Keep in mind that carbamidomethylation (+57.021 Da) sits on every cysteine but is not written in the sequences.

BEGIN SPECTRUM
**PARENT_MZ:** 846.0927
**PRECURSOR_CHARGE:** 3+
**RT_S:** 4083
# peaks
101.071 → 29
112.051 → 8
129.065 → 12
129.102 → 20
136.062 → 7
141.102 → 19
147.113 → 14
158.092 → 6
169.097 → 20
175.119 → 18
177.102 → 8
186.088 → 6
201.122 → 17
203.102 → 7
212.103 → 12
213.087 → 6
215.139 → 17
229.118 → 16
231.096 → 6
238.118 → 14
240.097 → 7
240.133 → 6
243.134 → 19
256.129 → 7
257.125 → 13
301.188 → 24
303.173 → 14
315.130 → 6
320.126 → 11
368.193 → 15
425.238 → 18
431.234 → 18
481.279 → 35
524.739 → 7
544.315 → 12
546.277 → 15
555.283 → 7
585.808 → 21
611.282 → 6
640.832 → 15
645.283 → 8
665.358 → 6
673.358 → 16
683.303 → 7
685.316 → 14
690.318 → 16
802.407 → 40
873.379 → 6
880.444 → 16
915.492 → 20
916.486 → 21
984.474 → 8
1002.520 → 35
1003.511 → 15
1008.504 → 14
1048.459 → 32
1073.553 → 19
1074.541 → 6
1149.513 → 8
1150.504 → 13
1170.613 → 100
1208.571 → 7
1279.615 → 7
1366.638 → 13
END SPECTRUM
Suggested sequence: LPAAQPSSQQTEQPASIEEIQQR
Estimated probability: 0.99
Mods: none
Precursor error: -0.1 ppm
Matched intensity: 62%
Bond coverage: 14 of 22
Organism: Chlorella vulgaris
Residues whose order the peaks leave open: L1-Q5, P6-S7, S8-Q9, T11-Q13
Peaks accounted for:
175.119  y1
303.173  y2
431.234  y3
544.315  y4
673.358  y5
802.407  y6
915.492  y7
1002.520  y8
1073.553  y9
1170.613  y10
585.808  y10^2
481.279  b5
665.358  b7
880.444  b9
1008.504  b10
1366.638  b13
158.092  y1-NH3
640.832  y11-H2O^2
141.102  int PA-CO
169.097  int PA
201.122  int SI
203.102  int TE-CO
213.087  int TE-H2O
215.139  int IE-CO
231.096  int TE
238.118  int PAS-H2O
240.133  int PAA
243.134  int IE
256.129  int PAS
257.125  int QQ
368.193  int PAAQ
101.071  imm. Q

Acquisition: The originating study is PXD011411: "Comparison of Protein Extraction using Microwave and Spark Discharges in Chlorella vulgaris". The sample was prepared from Chlorella vulgaris. The study compares protein extraction from the green alga Chlorella vulgaris by classical microwave treatment and by a self-developed spark discharge (plasma), and looks at protein modifications to judge which method is gentler. Proteins were recovered from the supernatant and the pellet, processed either directly after treatment or after 2 h incubation on ice. Recorded for this sample: material: whole cells; treatment: spark discharge; extract: pellet; time: directly processed. Proteins were digested with trypsin. Instrument and fragmentation method: Q Exactive, HCD.